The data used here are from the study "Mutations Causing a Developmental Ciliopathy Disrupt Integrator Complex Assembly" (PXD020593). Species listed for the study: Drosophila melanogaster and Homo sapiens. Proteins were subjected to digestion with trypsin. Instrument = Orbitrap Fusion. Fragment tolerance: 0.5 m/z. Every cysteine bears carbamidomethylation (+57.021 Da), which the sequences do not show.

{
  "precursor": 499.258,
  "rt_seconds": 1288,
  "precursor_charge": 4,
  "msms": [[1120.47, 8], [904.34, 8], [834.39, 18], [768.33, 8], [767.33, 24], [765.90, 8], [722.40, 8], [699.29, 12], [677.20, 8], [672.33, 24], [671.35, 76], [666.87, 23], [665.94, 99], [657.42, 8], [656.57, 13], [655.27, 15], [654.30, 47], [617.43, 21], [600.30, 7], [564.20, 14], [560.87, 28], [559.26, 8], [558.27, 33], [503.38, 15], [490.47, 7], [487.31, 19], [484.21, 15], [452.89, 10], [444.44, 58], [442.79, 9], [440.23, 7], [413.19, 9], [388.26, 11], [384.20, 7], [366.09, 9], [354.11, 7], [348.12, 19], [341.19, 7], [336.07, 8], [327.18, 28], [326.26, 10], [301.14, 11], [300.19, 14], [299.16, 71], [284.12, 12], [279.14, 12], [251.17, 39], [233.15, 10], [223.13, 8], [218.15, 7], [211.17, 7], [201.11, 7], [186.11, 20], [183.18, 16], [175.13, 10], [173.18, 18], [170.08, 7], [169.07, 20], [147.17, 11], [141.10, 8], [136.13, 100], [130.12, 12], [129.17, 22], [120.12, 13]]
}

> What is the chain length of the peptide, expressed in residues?
It contains 18 residues.

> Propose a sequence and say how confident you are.
GQDYSLPIDTHIGIAHTR
Confidence: 99%

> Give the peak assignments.
136.13 is imm(Y), 169.07 is b2-NH3+, 175.13 is y1+, 186.11 is b2+, 284.12 is b3-NH3+, 299.16 is y5++, 336.07 is y9+++, 384.20 is y7++, 413.19 is y3+, 444.44 is y12+++, 452.89 is y8++, 484.21 is y4+, 503.38 is y9++, 560.87 is y10++, 617.43 is y11++, 654.30 is y6+, 655.27 is y6+ isotope, 665.94 is y12++, 699.29 is b13++, 722.40 is y13++, 765.90 is y14++, 767.33 is y7+, 768.33 is y7+ isotope, 904.34 is y8+, 1120.47 is y10+

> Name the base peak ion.
m/z 136.13 represents imm(Y), namely the immonium ion of tyrosine.

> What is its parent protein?
glutamine--fructose-6-phosphate transaminase (isomerizing) (Gfat2, Q9VAW3, Drosophila melanogaster), residues 75 to 92.

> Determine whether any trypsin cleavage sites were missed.
There are none.